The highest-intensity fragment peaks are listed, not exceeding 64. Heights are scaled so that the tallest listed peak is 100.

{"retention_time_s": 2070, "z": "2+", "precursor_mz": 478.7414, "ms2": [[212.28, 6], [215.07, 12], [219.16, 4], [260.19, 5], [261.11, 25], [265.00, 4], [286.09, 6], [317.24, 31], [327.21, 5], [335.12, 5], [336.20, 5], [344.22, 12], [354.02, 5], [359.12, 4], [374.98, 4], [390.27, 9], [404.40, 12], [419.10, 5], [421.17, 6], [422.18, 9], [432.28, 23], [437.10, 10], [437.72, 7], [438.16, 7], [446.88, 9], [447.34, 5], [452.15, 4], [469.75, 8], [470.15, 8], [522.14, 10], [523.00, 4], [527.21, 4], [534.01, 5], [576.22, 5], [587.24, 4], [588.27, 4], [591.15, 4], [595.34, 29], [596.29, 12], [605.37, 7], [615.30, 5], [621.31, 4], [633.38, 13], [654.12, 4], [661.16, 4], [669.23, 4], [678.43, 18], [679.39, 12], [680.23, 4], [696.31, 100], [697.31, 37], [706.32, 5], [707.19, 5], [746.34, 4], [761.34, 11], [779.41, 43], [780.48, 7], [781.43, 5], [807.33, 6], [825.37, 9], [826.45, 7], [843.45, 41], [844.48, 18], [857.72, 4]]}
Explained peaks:
ion	m/z
y6	696.31
y7	843.45
y3	317.24
y5	595.34
b2	261.11
y4	432.28
y6-H2O	678.43
y7 M+1	844.48
y5 M+1	596.29
b3-H2O	344.22
y7^2	422.18
y7-H2O	825.37
y2	260.19
Putative peptide: LM[+15.9949]TYDGIK
Confidence: confident
Mods: oxidation on M2 | Theoretical neutral mass: 955.4685 Da | Mass error: -0.2 ppm | Matched intensity: 46% | Bond coverage: 6 of 7 | Observed mass: 955.468 Da | Order not fixed by the main ion series: I7-K8

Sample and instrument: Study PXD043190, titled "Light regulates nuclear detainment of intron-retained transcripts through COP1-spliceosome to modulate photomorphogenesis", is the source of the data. Origin (species): Arabidopsis thaliana. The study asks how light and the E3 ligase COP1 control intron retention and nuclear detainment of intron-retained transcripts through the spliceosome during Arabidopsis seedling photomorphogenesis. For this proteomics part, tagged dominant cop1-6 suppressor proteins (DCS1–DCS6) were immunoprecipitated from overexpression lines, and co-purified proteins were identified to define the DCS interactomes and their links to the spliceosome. Sample details: genotype: DCS6 overexpression (YFP tag); treatment: immunoprecipitation bait DCS6 (YFP tag). Proteins were digested with trypsin. How were the spectra acquired? On Orbitrap Fusion, using HCD. The fragment scans are low resolution (about ±0.5 m/z).